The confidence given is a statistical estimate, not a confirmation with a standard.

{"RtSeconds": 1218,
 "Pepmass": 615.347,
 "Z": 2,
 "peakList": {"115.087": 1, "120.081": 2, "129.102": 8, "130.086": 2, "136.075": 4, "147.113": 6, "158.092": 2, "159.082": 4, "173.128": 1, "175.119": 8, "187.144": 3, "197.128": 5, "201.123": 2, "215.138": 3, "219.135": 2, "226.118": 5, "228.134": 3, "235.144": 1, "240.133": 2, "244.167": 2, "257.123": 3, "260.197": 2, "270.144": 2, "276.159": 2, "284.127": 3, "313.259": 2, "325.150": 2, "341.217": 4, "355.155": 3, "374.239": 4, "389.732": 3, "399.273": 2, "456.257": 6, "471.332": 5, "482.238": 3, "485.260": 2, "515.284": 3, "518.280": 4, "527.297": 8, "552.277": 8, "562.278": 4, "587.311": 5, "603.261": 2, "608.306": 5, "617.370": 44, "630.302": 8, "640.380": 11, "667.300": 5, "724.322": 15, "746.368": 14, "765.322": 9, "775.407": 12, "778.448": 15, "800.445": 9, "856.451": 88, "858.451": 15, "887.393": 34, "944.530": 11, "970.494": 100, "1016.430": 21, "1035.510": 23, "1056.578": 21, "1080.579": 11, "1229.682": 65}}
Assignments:
ion	m/z
y1 +K	147.113
y2 +I	260.197
y3 +N	374.239
b4	456.257
b5 +A	527.297
b6 +L	640.380
b8 +TD	856.451
b9 +N	970.494
y1-H2O	129.102
y1-NH3	130.086
precursor	1229.682
Best match: ARLDALTDNIK (confident)
Modifications: none
Chemical formula: C52H92N16O18
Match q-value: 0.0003
Taxon: Chlamydomonas reinhardtii
Neutral mass: 1228.679 Da
Order not fixed by the main ion series: A1-D4, T7-D8
Looks chimeric with: LTEYGDEFTR/2 at m/z 615.79, with y1 175.119, b2 215.138, y4 552.277, y5 667.300, y6 724.322, y7 887.393, y8 1016.430

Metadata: The sample derives from Chlamydomonas reinhardtii. Proteolytic enzyme: trypsin. The experiment used Q Exactive HF as its mass spectrometer.